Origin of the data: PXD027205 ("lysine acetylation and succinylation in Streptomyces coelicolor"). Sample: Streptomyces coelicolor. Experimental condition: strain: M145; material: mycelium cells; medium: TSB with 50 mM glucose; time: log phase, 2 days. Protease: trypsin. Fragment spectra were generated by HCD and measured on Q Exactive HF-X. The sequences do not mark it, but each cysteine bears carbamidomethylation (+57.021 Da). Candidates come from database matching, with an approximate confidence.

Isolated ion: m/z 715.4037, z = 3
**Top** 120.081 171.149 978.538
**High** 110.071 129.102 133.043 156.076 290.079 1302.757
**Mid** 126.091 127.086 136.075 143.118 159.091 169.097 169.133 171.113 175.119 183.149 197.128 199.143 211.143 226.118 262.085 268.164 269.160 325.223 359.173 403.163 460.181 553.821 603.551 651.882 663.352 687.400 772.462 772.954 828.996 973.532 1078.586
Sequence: VVCEIGIAPVKPAEFVIFR
Est. probability: 99%
Other contenders: nothing close
Modified residues: only the fixed ones; Theoretical neutral mass: 2143.1864 Da; Taxon: Streptomyces coelicolor; Order not fixed by the main ion series: I5-I7, P9-V10, P12-F18
Peak assignments: immonium F (120.081) | immonium C(cam) (133.043) | IG-CO internal (143.118) | AP internal (169.097) | PV-CO internal (169.133) | IG internal (171.113) | a2 (171.149) | y1 (175.119) | PV internal (197.128) | b2 (199.143) | CE-CO internal (262.085) | APV internal (268.164) | CE internal (290.079) | PVK internal (325.223) | b3 (359.173) | CEI internal (403.163) | y9^2+ (553.821) | y11^2+ (651.882) | y12^2+ (687.400) | y15^2+ (828.996) | y17^2+ (973.532) | y8 (978.538) | y11 (1302.757)